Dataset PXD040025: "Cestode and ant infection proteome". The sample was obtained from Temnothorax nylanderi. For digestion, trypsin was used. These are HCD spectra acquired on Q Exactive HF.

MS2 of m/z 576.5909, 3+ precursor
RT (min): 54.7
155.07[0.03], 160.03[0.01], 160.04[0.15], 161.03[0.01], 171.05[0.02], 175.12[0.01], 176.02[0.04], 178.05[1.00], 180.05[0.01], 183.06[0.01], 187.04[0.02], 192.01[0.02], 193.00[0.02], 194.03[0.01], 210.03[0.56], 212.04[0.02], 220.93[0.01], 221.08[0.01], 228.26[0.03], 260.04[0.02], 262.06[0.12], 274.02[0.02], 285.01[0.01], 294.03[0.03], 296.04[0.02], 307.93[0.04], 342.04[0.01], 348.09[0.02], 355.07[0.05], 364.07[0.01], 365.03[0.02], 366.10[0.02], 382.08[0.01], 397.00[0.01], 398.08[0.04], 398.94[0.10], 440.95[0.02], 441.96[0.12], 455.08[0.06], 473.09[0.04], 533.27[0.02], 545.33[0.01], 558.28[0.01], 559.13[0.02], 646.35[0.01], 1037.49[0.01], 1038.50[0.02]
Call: (+57.02)-AEC(+57.02)TAEEAYIATEGR 25%
Fragment ions:
y1	175.12
y5	533.27
y6	646.35